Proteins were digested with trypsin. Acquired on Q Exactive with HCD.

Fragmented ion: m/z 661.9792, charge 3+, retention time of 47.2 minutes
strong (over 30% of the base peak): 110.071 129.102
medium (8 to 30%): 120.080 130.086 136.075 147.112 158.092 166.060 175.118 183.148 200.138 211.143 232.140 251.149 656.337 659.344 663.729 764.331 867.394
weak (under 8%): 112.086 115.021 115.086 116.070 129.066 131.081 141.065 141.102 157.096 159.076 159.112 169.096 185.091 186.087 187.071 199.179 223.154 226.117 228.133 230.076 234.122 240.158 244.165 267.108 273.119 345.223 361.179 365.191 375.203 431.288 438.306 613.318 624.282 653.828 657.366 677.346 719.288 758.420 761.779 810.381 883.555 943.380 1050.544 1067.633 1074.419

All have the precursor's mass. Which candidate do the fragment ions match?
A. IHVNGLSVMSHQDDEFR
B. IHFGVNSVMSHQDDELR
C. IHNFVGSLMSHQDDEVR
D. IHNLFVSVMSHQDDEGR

Answer: D
Matching the b and y ions to the spectrum gives 4 for A, 3 for B, 5 for C and 10 for D.

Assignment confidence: near certain, 99%
Matched peaks: 110.071 immonium H; 112.086 immonium R-NH3; 120.080 immonium F; 158.092 y1-NH3; 175.118 y1; 223.154 a2; 232.140 y2; 251.149 b2; 361.179 y3; 365.191 b3; 375.203 internal NLF; 624.282 y16³⁺; 719.288 y6; 810.381 y14²⁺; 867.394 y15²⁺; 943.380 y8; 1074.419 y9